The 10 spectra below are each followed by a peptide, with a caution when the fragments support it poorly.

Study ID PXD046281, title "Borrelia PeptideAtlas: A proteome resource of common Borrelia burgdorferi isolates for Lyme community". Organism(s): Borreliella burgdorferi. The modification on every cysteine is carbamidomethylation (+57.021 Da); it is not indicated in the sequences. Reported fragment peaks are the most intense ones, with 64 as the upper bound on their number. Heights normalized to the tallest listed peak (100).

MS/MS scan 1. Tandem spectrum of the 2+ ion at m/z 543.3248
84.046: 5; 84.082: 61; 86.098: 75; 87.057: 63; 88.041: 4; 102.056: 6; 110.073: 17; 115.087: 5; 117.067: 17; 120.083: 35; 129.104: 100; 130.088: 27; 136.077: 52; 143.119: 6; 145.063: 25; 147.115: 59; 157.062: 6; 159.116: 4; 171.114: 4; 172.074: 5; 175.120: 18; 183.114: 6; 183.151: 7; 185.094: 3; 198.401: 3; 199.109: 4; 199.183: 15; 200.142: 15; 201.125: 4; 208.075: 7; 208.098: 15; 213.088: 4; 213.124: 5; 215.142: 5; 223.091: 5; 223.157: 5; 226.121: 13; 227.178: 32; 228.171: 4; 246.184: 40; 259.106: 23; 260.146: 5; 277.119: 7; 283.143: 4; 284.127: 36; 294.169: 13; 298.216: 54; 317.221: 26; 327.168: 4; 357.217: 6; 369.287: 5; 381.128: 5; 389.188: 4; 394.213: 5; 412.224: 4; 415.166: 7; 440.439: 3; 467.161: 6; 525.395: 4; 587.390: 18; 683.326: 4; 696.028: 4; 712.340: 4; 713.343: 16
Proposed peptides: not identified

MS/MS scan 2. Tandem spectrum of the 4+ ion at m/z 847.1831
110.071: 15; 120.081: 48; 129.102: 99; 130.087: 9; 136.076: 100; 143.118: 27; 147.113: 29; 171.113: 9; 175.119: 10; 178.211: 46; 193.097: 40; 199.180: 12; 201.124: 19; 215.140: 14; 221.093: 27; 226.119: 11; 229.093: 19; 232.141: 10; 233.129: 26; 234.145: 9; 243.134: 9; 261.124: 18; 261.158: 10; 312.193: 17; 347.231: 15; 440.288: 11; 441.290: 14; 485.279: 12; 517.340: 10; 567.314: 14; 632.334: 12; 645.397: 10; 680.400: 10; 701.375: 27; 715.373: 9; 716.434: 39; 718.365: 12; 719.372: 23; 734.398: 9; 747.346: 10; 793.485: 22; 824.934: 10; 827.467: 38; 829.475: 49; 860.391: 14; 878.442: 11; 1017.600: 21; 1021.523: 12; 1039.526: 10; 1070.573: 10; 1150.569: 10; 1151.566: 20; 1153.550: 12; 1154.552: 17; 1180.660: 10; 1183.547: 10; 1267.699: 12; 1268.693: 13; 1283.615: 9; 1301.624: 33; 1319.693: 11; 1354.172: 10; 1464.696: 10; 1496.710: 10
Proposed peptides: not identified

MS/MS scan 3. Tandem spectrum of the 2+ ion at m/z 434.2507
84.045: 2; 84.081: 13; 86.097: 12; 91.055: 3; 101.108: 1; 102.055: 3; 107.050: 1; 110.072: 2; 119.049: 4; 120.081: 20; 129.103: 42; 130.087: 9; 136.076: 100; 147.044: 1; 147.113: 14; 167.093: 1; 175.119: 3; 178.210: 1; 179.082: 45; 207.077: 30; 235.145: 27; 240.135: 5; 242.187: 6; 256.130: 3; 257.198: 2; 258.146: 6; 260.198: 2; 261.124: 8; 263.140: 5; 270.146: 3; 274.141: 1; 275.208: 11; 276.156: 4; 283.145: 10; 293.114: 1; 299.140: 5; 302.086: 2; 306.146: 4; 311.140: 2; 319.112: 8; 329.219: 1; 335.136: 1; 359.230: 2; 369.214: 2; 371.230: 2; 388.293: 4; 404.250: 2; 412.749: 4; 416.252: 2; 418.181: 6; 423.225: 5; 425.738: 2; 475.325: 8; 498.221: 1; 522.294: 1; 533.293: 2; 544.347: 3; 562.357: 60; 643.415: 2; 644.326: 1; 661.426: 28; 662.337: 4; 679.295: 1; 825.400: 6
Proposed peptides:
1. [Acetyl]-YVSSLKK at M+1 (fairly confident, 90%)
Ion assignments:
mz,ion
84.08,imm K-NH3
86.10,imm L/I
101.11,imm K
129.10,y1-H2O
130.09,y1-NH3
136.08,imm Y
147.11,y1
242.19,internal LK
256.13,internal VSS-H2O
257.20,y2-H2O
274.14,internal VSS
275.21,y2
329.22,internal SLK
388.29,y3
416.25,internal SSLK
475.33,y4
544.35,y5-H2O
562.36,y5
643.42,y6-H2O
661.43,y6

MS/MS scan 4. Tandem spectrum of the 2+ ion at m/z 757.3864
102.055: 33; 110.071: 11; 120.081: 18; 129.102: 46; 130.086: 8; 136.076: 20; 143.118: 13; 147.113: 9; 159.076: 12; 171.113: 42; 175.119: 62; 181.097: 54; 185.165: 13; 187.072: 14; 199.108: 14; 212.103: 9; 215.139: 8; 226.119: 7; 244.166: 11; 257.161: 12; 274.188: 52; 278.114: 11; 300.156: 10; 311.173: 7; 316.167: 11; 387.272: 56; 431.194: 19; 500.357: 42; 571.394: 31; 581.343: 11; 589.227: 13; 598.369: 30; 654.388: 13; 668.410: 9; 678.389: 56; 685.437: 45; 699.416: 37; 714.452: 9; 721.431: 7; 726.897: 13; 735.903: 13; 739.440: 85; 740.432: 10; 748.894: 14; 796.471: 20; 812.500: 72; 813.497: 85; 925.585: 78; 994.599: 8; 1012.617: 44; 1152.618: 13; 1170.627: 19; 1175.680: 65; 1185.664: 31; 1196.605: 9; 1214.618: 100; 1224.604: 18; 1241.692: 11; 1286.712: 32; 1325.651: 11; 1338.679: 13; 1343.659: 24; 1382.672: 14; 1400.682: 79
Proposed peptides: none found

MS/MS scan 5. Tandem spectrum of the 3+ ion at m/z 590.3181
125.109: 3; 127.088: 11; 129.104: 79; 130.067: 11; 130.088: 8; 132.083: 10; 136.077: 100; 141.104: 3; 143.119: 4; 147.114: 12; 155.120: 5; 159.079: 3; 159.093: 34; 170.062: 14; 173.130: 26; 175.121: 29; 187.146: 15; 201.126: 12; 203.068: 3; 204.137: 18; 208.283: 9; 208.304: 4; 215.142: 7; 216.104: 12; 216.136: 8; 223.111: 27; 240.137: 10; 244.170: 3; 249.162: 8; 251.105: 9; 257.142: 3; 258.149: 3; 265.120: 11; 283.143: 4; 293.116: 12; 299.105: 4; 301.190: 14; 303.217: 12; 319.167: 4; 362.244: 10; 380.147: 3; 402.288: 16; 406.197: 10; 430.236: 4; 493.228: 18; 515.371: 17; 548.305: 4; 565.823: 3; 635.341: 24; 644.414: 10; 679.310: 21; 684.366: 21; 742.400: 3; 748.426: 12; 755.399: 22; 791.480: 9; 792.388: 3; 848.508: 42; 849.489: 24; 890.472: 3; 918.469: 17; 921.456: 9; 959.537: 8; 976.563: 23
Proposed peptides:
1. [Acetyl]-LSYEEKQGFEIVKR at M+1 (confident, 98%)
Ion assignments:
mz,ion
136.08,imm Y
175.12,y1
215.14,a2
303.22,y2
380.15,internal SYE
402.29,y3
406.20,b3
515.37,y4
644.41,y5
791.48,y6
792.39,b6
848.51,y7
959.54,y8-NH3
976.56,y8

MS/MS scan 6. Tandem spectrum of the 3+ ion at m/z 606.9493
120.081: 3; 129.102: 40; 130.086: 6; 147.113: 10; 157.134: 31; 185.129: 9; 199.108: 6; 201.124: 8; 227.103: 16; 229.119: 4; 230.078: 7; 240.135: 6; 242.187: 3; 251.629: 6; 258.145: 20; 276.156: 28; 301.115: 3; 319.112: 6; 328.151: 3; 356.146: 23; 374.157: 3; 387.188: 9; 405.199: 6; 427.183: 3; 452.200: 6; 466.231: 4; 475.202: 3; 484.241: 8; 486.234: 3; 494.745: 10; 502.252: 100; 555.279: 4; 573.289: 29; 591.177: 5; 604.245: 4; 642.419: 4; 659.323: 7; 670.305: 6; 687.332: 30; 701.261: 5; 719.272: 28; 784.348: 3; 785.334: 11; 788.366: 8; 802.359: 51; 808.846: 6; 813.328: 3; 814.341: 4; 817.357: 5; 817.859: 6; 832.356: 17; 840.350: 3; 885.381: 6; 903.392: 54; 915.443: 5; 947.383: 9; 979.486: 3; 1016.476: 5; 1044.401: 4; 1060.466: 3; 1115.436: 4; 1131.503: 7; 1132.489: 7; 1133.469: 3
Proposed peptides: not identified

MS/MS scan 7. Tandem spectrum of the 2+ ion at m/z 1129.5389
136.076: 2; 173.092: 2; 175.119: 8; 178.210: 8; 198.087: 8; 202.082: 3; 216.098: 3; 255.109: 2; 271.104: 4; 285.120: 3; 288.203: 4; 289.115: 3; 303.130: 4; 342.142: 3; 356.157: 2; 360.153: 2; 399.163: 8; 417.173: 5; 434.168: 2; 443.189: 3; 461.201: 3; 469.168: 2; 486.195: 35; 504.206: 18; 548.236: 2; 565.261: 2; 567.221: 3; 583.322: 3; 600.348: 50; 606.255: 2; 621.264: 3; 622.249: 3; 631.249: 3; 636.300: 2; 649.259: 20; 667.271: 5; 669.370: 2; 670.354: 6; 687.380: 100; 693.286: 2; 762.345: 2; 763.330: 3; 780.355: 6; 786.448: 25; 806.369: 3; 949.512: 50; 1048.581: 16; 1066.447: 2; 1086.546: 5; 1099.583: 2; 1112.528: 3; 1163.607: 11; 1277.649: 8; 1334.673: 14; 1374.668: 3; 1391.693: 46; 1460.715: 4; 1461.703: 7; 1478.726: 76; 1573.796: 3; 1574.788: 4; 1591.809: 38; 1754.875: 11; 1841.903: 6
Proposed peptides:
1. [Acetyl]-TASN[Deamidated]SYLSGGNDVYVSPSQIR (fairly confident, 90%)
Ion assignments:
mz,ion
136.08,imm Y
175.12,y1
198.09,internal SQ-H2O
202.08,internal SGG
216.10,internal SQ
288.20,y2
583.32,y5-NH3
600.35,y5
669.37,y6-H2O
670.35,y6-NH3
687.38,y6
786.45,y7
949.51,y8
1048.58,y9
1163.61,y10
1277.65,y11
1334.67,y12
1374.67,y13-NH3
1391.69,y13
1460.72,y14-H2O
1461.70,y14-NH3
1478.73,y14
1573.80,y15-H2O
1574.79,y15-NH3
1591.81,y15
1754.88,y16
1841.90,y17

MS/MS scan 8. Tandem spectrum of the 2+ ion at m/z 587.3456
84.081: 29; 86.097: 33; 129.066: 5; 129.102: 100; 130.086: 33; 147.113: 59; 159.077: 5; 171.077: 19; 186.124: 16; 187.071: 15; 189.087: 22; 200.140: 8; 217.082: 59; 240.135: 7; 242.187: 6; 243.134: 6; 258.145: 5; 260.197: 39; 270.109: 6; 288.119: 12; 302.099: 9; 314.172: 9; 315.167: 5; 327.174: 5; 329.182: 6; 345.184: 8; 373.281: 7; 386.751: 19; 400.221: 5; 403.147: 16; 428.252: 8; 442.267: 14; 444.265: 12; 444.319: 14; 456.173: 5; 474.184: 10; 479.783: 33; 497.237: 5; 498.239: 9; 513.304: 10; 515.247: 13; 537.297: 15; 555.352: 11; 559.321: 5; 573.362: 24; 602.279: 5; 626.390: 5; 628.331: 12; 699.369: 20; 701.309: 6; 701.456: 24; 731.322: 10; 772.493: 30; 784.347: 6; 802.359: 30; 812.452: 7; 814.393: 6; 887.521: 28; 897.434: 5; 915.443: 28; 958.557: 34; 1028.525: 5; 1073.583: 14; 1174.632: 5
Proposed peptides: unidentified

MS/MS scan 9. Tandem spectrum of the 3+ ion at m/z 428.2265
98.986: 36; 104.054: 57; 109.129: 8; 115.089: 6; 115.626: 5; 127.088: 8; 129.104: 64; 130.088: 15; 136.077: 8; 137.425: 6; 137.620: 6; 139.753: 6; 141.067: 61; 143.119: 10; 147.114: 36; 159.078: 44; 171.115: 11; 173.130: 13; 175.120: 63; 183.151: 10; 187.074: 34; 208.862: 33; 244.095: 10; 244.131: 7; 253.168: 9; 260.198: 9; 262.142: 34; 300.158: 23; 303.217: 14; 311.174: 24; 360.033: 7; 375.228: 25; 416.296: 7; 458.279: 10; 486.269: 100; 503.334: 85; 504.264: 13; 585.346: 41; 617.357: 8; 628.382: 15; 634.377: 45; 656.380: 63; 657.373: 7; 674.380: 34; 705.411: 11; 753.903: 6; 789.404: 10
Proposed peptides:
1. [Acetyl]-KEIS[Phospho]SLSLRK (tentative, 55%)
2. [Acetyl]-KEISS[Phospho]LSLRK (tentative, 45%)
Ion assignments (first sequence):
mz,ion
129.10,y1-H2O
130.09,y1-NH3
143.12,a1
147.11,y1
171.12,b1
300.16,b2
303.22,y2
503.33,y4

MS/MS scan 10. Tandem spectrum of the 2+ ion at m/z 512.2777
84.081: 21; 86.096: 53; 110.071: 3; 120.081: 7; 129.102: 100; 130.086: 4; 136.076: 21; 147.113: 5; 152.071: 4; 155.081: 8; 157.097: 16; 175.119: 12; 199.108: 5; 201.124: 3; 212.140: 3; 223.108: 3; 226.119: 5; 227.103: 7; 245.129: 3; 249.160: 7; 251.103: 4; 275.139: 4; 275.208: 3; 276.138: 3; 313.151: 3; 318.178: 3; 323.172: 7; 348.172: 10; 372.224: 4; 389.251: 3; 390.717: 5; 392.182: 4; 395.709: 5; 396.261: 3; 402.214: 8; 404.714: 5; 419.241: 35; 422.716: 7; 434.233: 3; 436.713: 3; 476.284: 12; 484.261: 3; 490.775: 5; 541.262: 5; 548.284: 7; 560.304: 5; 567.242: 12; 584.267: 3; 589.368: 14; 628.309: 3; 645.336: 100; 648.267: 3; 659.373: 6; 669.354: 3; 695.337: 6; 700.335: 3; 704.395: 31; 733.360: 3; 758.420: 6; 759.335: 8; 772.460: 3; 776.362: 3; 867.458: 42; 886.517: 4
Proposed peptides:
1. [Acetyl]-IYDISNKK at M+1 (fairly confident, 90%)
Ion assignments:
mz,ion
84.08,imm K-NH3
86.10,imm L/I
129.10,y1-H2O
130.09,y1-NH3
136.08,imm Y
147.11,y1
275.21,y2
372.22,y3-NH3
389.25,y3
392.18,internal YDI
434.23,y7++
476.28,y4
589.37,y5
704.40,y6
867.46,y7